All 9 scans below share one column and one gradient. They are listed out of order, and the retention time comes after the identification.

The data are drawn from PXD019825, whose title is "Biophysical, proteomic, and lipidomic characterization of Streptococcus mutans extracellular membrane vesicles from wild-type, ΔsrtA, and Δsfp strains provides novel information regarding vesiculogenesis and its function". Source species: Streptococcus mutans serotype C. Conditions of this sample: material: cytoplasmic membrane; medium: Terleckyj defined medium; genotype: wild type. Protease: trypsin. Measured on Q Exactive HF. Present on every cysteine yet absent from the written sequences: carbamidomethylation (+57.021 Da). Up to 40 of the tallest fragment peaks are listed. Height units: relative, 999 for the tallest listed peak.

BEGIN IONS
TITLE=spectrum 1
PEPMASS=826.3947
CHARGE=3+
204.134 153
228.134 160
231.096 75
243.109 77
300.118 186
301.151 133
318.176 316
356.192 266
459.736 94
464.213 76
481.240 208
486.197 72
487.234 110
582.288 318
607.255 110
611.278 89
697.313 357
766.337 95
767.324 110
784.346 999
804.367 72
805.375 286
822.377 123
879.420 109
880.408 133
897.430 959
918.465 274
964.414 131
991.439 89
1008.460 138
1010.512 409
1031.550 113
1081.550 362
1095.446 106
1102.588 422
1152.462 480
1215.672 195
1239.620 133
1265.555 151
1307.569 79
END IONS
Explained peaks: 204.134 y2; 228.134 b2; 231.096 internal TE; 243.109 internal NQ; 301.151 y3-NH3; 318.176 y3; 356.192 b3; 464.213 y4-NH3; 481.240 y4; 487.234 b4; 582.288 y5; 697.313 y6; 766.337 y7-H2O; 767.324 y7-NH3; 784.346 y7; 804.367 b7-H2O; 822.377 b7; 879.420 y8-H2O; 880.408 y8-NH3; 897.430 y8; 991.439 b8-NH3; 1008.460 b8; 1010.512 y9; 1081.550 y10; 1239.620 y12; 1307.569 b11-H2O
Best candidate: LNQMSTFWTESAAILSDTYNGK
Probability correct: 99%
Eluted at 127.7 min

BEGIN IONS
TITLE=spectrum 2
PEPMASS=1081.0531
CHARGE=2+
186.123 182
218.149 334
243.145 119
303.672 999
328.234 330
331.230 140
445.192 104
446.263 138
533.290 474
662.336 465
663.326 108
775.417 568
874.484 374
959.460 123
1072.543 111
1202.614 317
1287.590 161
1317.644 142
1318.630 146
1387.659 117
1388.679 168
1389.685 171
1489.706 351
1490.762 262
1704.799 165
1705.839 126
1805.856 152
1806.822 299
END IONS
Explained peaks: 186.123 b2; 218.149 y2; 243.145 b3; 331.230 y3; 445.192 internal IESD; 446.263 y4; 533.290 y5; 662.336 y6; 775.417 y7; 874.484 y8; 959.460 b10; 1072.543 precursor-NH3++; 1202.614 y11; 1287.590 b13; 1317.644 y12; 1388.679 y13; 1389.685 y13 13C; 1489.706 y14; 1704.799 y16; 1805.856 y17
Best candidate: GKGITSQTADNDVVIESDLAK
Probability correct: 99%
Eluted at 51.4 min

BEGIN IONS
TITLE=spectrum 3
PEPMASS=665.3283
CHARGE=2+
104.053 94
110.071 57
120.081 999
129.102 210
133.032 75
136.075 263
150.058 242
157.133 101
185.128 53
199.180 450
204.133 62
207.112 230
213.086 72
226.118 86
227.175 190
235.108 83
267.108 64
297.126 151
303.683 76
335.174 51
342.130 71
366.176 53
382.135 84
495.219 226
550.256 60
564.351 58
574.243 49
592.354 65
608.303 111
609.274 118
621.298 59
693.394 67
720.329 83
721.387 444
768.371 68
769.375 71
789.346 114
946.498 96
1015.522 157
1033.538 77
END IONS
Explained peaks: 104.053 imm. M; 110.071 imm. H; 120.081 imm. F; 150.058 y1; 199.180 a2; 207.112 internal SF-CO; 226.118 internal PQ; 227.175 b2; 235.108 internal SF; 267.108 internal HE; 297.126 y2; 366.176 internal IDH; 382.135 internal DHE; 495.219 internal IDHE; 609.274 y5; 693.394 a6; 721.387 b6; 946.498 b8; 1015.522 b9-H2O; 1033.538 b9
Best candidate: LIIDHEPQSFM
Probability correct: 99%
Eluted at 75.9 min

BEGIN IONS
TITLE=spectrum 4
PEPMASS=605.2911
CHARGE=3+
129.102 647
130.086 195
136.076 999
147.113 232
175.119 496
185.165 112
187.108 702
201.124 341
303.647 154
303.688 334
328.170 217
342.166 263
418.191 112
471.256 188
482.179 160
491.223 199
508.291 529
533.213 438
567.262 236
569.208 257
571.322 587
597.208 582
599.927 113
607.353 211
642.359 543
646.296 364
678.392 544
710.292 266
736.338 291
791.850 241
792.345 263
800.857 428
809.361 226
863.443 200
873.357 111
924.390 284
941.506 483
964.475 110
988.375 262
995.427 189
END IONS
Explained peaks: 136.076 imm. Y; 175.119 y1; 471.256 b8++; 482.179 y3; 533.213 y4-CH4SO; 597.208 y4; 642.359 b5; 646.296 y5-CH4SO; 710.292 y5; 809.361 y6-CH4SO; 873.357 y6; 924.390 y7-CH4SO; 941.506 b8; 988.375 y7; 995.427 y8-CH4SO
Best candidate: RKEIDLADYLDM(ox)CR
Probability correct: 99%
Eluted at 60.9 min

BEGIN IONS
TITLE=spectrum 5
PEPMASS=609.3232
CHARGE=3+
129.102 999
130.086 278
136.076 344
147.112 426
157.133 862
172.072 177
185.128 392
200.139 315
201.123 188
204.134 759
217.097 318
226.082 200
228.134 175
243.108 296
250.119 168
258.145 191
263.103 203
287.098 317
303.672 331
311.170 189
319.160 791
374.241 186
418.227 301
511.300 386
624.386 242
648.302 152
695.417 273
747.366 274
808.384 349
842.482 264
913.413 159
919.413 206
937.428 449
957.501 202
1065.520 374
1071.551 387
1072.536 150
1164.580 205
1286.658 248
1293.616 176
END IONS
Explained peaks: 129.102 y1-H2O; 130.086 y1-NH3; 147.112 y1; 157.133 a2; 185.128 b2; 258.145 y2-NH3; 374.241 y3; 511.300 y4; 624.386 y5; 695.417 y6; 842.482 y7; 957.501 y8; 1071.551 y9; 1286.658 y11
Best candidate: ALQNISQNDFALHVQK
Probability correct: 99%
Eluted at 56.6 min

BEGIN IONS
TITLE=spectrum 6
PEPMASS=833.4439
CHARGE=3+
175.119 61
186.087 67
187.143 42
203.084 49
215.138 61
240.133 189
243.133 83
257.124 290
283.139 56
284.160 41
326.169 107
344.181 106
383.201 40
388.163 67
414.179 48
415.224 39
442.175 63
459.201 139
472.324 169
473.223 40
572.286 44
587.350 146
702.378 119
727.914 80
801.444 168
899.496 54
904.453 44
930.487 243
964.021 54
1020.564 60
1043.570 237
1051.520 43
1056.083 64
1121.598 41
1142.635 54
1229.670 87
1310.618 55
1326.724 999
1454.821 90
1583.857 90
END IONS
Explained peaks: 175.119 y1; 186.087 internal GQ; 187.143 internal TI-CO; 203.084 internal MA; 215.138 internal TI; 243.133 internal IE; 257.124 b3; 284.160 internal PSV; 326.169 internal IET-H2O; 344.181 internal IET; 388.163 b4; 442.175 b5-NH3; 459.201 b5; 472.324 y4; 473.223 internal ETIE; 572.286 b6; 587.350 y5; 702.378 y6; 727.914 y13++; 801.444 y7; 899.496 y16++; 930.487 y8; 964.021 y17++; 1020.564 y18++; 1043.570 y9; 1056.083 y19++; 1121.598 y20++; 1142.635 y10; 1229.670 y11; 1326.724 y12; 1454.821 y13; 1583.857 y14
Best candidate: AGQMAIETIEKPSVIEVDDAIIR
Probability correct: 99%
Eluted at 91.0 min

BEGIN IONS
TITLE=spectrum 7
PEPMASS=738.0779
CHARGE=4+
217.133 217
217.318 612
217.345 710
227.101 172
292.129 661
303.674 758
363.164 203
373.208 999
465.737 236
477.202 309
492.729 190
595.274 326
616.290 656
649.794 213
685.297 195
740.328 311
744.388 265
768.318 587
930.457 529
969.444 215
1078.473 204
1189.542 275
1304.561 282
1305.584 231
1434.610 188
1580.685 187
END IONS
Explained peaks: 227.101 internal PE; 292.129 b2; 363.164 b3; 373.208 y3; 465.737 y7++; 477.202 internal AMHH; 595.274 y10++; 616.290 y5; 649.794 b11++; 685.297 b12++; 740.328 a6; 744.388 y6; 768.318 b6; 930.457 y7; 969.444 y17++; 1189.542 y10; 1304.561 y11; 1580.685 y13
Best candidate: YQAMHHPFTQGAFEDGSDWKENPEK
Probability correct: 99%
Eluted at 50.5 min

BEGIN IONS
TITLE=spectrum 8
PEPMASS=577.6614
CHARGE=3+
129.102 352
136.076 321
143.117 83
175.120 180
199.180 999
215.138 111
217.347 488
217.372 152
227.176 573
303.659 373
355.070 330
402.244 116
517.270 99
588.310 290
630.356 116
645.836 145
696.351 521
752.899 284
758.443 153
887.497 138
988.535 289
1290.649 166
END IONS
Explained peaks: 175.120 y1; 199.180 a2; 215.138 internal IT; 227.176 b2; 402.244 y3; 517.270 y4; 630.356 y5; 645.836 y12++; 696.351 y13++; 752.899 y14++; 758.443 y6; 887.497 y7; 988.535 y8; 1290.649 y12
Best candidate: ILITSGGTTEKIDQVR
Probability correct: 99%
Eluted at 45.0 min

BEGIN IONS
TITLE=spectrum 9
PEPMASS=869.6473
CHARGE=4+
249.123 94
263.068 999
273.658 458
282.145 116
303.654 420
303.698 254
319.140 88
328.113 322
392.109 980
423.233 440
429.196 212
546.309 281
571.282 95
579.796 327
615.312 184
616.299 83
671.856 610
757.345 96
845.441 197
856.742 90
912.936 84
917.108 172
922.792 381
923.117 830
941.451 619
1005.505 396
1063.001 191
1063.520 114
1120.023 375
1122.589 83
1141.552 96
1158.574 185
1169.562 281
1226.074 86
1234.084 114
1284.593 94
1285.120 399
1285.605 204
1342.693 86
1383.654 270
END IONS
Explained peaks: 263.068 b2; 273.658 y4++; 319.140 internal FGN; 328.113 b3-CH4SO; 392.109 b3; 423.233 y7++; 429.196 internal PTTE; 546.309 y4; 571.282 y10-NH3++; 579.796 y10++; 615.312 y11++; 671.856 y12++; 845.441 y7; 856.742 y23+++; 912.936 y16++; 922.792 y25+++; 941.451 y17++; 1005.505 y18++; 1063.001 y19++; 1120.023 y20++; 1141.552 y10-NH3; 1158.574 y10; 1169.562 y21++; 1234.084 y22++; 1284.593 y23++; 1342.693 y12; 1383.654 y25++
Best candidate: M(ox)DEFGNPTTEVNDKGGYFDLAPTDLADNTRR
Probability correct: 99%
Eluted at 84.2 min